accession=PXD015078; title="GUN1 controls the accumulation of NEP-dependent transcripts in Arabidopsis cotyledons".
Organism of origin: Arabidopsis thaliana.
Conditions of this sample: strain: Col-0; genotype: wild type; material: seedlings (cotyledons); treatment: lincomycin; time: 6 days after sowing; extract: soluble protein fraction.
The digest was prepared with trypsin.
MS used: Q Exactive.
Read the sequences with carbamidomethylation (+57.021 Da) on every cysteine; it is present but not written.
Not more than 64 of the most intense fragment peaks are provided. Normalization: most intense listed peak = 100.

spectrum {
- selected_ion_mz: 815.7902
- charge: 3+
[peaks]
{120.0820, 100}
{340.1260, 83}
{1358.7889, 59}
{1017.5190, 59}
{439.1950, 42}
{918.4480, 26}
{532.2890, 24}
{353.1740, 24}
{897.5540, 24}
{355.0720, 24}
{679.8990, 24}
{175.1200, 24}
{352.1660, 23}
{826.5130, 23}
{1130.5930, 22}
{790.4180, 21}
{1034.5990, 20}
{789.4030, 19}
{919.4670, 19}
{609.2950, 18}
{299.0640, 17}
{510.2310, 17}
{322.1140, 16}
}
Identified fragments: 175.12 [y1], 826.51 [y8], 897.55 [y9], 1034.60 [y10], 1358.79 [y14], 679.90 [y14^2], 340.13 [b3], 439.20 [b4], 510.23 [b5], 609.30 [b6], 322.11 [b3-H2O], 120.08 [imm F]
Candidate: DSHVAVLAFFPVGAHAGPLLAVTR
Certainty: 90%
Mods: none; Elemental formula: C114H177N31O29; Bond coverage: 9 of 23; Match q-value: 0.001; Observed mass: 2444.349 Da